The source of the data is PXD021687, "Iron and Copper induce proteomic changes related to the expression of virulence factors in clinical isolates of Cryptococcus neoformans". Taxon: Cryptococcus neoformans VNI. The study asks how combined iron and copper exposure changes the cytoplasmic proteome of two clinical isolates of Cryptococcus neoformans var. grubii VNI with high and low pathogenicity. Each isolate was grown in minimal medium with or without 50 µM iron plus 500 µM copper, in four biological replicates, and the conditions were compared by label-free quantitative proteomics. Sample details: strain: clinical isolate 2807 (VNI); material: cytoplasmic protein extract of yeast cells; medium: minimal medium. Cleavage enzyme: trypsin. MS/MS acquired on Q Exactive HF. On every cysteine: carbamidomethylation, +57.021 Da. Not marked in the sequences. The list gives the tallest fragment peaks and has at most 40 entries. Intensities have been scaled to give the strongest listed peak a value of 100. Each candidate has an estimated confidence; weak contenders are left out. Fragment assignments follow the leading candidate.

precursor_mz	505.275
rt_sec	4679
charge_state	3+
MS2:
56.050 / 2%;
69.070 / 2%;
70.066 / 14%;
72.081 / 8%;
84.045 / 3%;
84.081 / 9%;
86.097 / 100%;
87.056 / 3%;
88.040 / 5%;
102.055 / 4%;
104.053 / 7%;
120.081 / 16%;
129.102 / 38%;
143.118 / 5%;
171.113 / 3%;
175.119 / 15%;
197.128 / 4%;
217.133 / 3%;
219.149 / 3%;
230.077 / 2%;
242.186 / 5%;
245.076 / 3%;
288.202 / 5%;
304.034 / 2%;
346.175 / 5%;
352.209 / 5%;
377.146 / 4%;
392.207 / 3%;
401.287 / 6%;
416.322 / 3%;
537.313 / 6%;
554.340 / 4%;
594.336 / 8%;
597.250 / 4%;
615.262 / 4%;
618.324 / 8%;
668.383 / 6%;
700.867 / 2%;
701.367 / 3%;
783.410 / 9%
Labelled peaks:
70.066 imm. P
72.081 imm. V
84.045 imm. E-H2O
86.097 imm. L/I
102.055 imm. E
175.119 y(1)
197.128 int(PV)
618.324 y(5)
783.410 b(8)
What it could be:
* APVTQSAQLSRAER (toss-up, 60%)
* something unlisted (toss-up, 40%)
Measured neutral mass: 1512.803 Da